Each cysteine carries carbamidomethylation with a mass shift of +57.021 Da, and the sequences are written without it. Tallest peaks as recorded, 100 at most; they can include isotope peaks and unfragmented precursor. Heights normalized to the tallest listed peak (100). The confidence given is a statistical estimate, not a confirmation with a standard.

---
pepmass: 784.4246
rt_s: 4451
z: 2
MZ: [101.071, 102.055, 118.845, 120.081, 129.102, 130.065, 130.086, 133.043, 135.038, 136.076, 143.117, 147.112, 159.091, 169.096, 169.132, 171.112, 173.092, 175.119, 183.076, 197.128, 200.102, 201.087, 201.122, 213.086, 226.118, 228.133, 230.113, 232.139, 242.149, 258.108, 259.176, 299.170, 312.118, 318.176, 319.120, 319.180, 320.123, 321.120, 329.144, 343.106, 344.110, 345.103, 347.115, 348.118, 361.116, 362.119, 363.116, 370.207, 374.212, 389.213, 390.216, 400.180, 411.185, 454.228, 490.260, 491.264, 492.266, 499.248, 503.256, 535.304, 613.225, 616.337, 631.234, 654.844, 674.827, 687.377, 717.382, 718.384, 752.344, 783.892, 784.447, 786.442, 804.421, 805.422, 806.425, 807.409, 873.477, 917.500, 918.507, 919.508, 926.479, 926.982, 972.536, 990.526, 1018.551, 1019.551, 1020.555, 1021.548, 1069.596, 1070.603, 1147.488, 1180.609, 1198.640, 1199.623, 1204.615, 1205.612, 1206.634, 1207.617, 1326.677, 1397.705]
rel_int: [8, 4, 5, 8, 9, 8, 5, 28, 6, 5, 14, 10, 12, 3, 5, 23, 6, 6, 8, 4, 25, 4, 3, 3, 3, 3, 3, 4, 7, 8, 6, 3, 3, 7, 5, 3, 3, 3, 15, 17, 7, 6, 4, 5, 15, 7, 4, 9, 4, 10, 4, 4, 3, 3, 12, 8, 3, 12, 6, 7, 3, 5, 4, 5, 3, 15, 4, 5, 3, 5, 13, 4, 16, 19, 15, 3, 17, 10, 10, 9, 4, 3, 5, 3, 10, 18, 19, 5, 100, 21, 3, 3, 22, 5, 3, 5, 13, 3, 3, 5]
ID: AVAQQ(+0.98)PVSVAIEAAGR (99%)
Modifications: deamidation on Q5
Molecular formula: C67H114N20O23
Error: -1.2 ppm
Matched intensity: 40%
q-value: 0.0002
Organism: Marchantia polymorpha
Peak assignments: 1069.596 y11, 200.102 internal-AAG, 171.112 b2, 1198.640 y12, 1070.603 y11 isotope, 873.477 y9, 687.377 y7, 329.144 internal-AQQ(+0.98), 143.117 a2, 499.248 b5, 370.207 b4, 101.071 Imm-Q, 535.304 y11^2+, 242.149 b3, 175.119 y1, 503.256 y5, 654.844 y13-18^2+, 972.536 y10, 616.337 y6, 374.212 y4, 786.442 y8, 232.139 y2, 102.055 Imm-E, 454.228 internal-QQ(+0.98)PV, 299.170 internal-VAQ

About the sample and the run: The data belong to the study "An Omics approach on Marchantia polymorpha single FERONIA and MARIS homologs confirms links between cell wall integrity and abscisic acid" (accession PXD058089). Sample from Marchantia polymorpha. Sample details: run type: fraction series; material: thallus with rhizoids; pooled conditions: Tak-1, Tak-2, Mpfer-1, Mpmri-1; extract: strong cation exchange fractionation; fraction: SCX fraction 5. Enzyme: trypsin. MS instrument: Q Exactive Plus | fragmentation: HCD.